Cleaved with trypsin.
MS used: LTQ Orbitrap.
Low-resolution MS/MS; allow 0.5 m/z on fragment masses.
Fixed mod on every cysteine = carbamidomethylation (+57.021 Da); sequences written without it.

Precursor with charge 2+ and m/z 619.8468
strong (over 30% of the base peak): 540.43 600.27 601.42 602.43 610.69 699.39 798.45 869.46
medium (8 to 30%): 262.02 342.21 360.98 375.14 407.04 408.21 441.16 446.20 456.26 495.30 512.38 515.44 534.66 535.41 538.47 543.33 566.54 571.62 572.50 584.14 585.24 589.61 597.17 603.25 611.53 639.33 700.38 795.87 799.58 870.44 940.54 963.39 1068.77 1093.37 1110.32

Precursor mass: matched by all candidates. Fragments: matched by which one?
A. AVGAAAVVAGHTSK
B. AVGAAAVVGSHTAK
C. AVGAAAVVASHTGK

Candidate B, AVGAAAVVGSHTAK. Count the b and y ions that match: 11 for A, 13 for B and 11 for C.

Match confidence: high
Peak labels: 699.39 y_7, 610.69 p-H2O(2+), 600.27 y_6, 869.46 y_9, 798.45 y_8, 540.43 b_7, 441.16 b_6, 543.33 y_5, 456.26 y_4, 700.38 y_7+i, 342.21 a_5, 940.54 y_10, 799.58 y_8+i, 870.44 y_9+i, 639.33 b_8